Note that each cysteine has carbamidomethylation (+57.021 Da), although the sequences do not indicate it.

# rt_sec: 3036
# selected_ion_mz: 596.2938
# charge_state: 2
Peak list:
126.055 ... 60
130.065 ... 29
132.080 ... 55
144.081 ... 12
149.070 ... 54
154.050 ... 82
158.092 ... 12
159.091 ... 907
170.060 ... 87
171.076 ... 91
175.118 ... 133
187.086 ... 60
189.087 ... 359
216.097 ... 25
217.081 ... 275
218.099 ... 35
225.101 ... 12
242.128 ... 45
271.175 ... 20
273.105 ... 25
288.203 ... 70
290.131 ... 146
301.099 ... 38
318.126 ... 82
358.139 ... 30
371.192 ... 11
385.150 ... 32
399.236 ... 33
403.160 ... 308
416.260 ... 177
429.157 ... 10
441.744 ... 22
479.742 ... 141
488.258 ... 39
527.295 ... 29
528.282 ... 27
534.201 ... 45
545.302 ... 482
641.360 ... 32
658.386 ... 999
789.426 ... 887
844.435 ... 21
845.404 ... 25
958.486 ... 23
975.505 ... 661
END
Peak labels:
y1: 175.118
y2: 288.203
y3: 416.260
y4: 545.302
y5: 658.386
y6: 789.426
y7: 975.505
y7(2+): 488.258
b2: 217.081
b3: 403.160
b4: 534.201
y1-NH3: 158.092
y2-NH3: 271.175
y3-NH3: 399.236
y4-H2O: 527.295
y5-NH3: 641.360
y7-NH3: 958.486
y7-NH3(2+): 479.742
b3-H2O: 385.150
a2: 189.087
int. WM-CO: 290.131
int. WM: 318.126
int. LEQ: 371.192
imm. W: 159.091
Shortlist:
1. SQ(+0.98)WMLEQLR (prob. 0.99)
Mods: deamidation on Q2
Theoretical neutral mass: 1190.5754 Da
Precursor mass error: -2.0 ppm
Matched intensity: 87%
Bonds covered: 7 of 8
Source protein: Syntaxin-binding protein 6 (STXBP6, Q8NFX7)
Residues: 78-86
Organism: Homo sapiens
Measured neutral mass: 1190.573 Da
Stretches of unproven order: S1-Q2

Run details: Organism(s): Homo sapiens. enzyme=trypsin. Precursors were fragmented using HCD.